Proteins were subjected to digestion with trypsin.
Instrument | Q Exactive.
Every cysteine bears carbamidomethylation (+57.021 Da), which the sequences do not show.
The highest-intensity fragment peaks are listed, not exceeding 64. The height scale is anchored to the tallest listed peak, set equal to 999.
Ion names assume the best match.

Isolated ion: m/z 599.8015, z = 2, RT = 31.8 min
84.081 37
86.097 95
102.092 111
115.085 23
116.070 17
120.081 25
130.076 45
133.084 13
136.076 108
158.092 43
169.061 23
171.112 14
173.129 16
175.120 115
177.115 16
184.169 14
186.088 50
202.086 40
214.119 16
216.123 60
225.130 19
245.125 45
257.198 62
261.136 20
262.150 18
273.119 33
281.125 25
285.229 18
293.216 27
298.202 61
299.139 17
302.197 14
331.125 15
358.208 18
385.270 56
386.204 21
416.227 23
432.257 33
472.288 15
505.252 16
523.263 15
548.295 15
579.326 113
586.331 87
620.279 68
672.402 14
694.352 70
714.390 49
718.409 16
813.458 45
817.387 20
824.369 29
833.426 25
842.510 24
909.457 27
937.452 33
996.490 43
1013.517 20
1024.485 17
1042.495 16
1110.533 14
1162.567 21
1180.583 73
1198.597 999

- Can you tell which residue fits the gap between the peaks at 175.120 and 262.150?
  A gap of 87.030 fits serine (S), residue mass 87.032.

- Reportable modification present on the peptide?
  No, there is none to report.

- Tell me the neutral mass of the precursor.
  1197.588 Da, where the mass equals 2 times (m/z − 1.00728).

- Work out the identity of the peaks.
  y1 = 175.120; y2 = 262.150; y4 = 432.257; y5 = 579.326; y6 = 694.352; y8 = 1013.517; b2 = 186.088; b4 = 505.252; b5 = 620.279; b7 = 824.369; b8 = 937.452; b9 = 1024.485; y2-NH3 = 245.125; y3-NH3 = 358.208; y7-NH3 = 833.426; y8-NH3 = 996.490; y9-NH3 = 1110.533; b2-NH3 = 169.061; a2 = 158.092; a8 = 909.457; p = 1198.597; imm(L/I) = 86.097; imm(F) = 120.081; imm(Y) = 136.076

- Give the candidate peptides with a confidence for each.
  - ANYRDFGLSR, high, 99%